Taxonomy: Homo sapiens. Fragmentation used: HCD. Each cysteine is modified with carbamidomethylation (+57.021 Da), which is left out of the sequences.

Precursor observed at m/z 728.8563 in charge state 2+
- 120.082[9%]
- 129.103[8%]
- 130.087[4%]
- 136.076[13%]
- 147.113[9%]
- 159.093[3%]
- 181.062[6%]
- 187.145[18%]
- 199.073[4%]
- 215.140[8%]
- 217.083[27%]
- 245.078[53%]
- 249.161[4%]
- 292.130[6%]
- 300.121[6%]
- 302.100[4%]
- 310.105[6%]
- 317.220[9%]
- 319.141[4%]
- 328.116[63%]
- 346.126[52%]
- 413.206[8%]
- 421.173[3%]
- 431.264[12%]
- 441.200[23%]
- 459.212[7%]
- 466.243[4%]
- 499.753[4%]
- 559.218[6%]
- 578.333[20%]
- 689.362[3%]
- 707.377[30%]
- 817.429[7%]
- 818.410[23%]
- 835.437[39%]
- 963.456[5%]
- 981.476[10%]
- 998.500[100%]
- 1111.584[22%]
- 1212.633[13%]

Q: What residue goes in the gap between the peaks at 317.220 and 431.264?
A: The interval measures 114.044 and matches asparagine (N), residue mass 114.043.

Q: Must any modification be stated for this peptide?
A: No modification to report.

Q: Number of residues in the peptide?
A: 12 amino acid residues.

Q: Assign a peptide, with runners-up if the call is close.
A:
  DETLYQEFNGLK - secure

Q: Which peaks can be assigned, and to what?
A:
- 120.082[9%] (imm(F))
- 129.103[8%] (y1-H2O)
- 130.087[4%] (y1-NH3)
- 136.076[13%] (imm(Y))
- 147.113[9%] (y1)
- 159.093[3%] (?)
- 181.062[6%] (?)
- 187.145[18%] (int(TL-CO))
- 199.073[4%] (?)
- 215.140[8%] (int(TL))
- 217.083[27%] (a2)
- 245.078[53%] (b2)
- 249.161[4%] (?)
- 292.130[6%] (int(YQ))
- 300.121[6%] (?)
- 302.100[4%] (?)
- 310.105[6%] (?)
- 317.220[9%] (y3)
- 319.141[4%] (int(FNG))
- 328.116[63%] (b3-H2O)
- 346.126[52%] (b3)
- 413.206[8%] (?)
- 421.173[3%] (int(YQE))
- 431.264[12%] (y4)
- 441.200[23%] (b4-H2O)
- 459.212[7%] (b4)
- 466.243[4%] (?)
- 499.753[4%] (y8^2)
- 559.218[6%] (?)
- 578.333[20%] (y5)
- 689.362[3%] (y6-H2O)
- 707.377[30%] (y6)
- 817.429[7%] (y7-H2O)
- 818.410[23%] (y7-NH3)
- 835.437[39%] (y7)
- 963.456[5%] (?)
- 981.476[10%] (y8-NH3)
- 998.500[100%] (y8)
- 1111.584[22%] (y9)
- 1212.633[13%] (y10)

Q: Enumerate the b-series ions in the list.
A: b2, b3 and b4.

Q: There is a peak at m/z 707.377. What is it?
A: The peak at m/z 707.377 comes from y6, that is, the last 6 residues (EFNGLK), charge 1+.

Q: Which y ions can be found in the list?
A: y1, y3, y4, y5, y6, y7, y8, y9 and y10.

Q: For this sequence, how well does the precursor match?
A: The expected m/z is 728.8514, making the error +6.8 ppm.